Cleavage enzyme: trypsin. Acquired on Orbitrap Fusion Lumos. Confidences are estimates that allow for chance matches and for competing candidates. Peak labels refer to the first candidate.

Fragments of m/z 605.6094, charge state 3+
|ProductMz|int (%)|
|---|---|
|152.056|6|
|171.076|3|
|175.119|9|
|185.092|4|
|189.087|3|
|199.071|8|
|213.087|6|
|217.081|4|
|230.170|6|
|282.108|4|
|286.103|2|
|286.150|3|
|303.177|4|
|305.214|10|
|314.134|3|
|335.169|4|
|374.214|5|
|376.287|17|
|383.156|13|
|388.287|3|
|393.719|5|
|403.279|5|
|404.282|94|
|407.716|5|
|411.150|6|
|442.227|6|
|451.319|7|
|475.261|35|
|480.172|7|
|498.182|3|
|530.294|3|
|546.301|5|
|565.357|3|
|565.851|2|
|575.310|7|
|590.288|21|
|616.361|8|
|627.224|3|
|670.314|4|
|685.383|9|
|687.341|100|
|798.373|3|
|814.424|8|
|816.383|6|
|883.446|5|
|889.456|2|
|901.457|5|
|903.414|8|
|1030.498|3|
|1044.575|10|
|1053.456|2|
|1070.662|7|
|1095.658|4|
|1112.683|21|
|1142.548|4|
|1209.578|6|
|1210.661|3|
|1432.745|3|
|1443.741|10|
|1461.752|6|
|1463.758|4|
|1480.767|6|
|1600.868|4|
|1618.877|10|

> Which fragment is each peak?
175.119 (y1+), 185.092 (internal PD-CO), 189.087 (internal ES-CO), 199.071 (internal ES-H2O), 213.087 (internal PD), 217.081 (internal ES), 286.150 (y2-NH3+), 303.177 (y2+), 305.214 (intact tag), 314.134 (internal SEP), 335.169 (y6-H2O++), 374.214 (y3+), 376.287 (a1+), 404.282 (b1+), 475.261 (y4+), 590.288 (y5+), 616.361 (b3+), 670.314 (y6-NH3+), 685.383 (b4-H3PO4+), 687.341 (y6+), 798.373 (y7-H2O+), 814.424 (b5-H3PO4+), 816.383 (y7+), 901.457 (b6-H3PO4+), 903.414 (y8+), 1030.498 (b7-H3PO4+)

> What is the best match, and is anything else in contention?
{"(tmtpro)-VPDS(ph)ESEPDTAQR": "secure"}

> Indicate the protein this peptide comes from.
Ribosomal RNA processing protein 1 homolog B (Rrp1b, Q91YK2), residues 402 to 414.

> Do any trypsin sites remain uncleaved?
Count: 0.

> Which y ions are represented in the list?
y1, y2, y3, y4, y5, y6, y7 and y8.